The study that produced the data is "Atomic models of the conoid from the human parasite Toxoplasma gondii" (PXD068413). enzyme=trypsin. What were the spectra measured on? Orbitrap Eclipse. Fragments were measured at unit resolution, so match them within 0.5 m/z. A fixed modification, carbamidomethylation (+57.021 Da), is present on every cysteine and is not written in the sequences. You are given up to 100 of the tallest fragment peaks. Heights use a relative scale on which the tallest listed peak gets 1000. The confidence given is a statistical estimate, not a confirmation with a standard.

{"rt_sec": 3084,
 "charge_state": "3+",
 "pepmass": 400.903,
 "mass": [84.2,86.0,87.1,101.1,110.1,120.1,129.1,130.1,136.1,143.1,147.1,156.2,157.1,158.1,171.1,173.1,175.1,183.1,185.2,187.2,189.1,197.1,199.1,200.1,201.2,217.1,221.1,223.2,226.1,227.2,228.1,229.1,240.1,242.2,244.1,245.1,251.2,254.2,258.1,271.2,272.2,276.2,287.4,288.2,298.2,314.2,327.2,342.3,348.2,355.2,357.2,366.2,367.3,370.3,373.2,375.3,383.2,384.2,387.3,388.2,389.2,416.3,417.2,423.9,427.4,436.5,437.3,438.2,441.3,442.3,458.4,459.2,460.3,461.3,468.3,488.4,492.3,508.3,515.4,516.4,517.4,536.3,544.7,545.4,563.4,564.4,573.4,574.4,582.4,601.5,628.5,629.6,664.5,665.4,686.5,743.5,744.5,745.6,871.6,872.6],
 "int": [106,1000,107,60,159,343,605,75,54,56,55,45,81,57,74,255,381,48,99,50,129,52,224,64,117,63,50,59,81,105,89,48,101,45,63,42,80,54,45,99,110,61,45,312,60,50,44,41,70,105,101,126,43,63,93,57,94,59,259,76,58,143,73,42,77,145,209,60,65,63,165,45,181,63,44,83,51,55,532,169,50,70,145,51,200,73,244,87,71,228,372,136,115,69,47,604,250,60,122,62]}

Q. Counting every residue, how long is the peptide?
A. Its length is 11 residues.

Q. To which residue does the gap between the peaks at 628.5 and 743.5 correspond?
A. The peaks are 115.0 apart, matching aspartate (D) with residue mass 115.0.

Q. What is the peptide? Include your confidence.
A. LSEKDLGAVLR (99%)

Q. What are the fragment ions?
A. 86.0 imm(L/I); 157.1 y1-H2O; 173.1 a2; 175.1 y1; 183.1 b2-H2O; 201.2 b2; 271.2 y2-NH3; 288.2 y2; 370.3 y3-NH3; 387.3 y3; 388.2 y3 iso1; 436.5 y8^2+; 458.4 y4 or b4; 515.4 y5; 516.4 y5 iso1; 544.7 y10^2+; 573.4 b5; 574.4 b5 iso1; 628.5 y6; 629.6 y6 iso1; 686.5 b6; 743.5 y7; 744.5 y7 iso1; 871.6 y8; 872.6 y8 iso1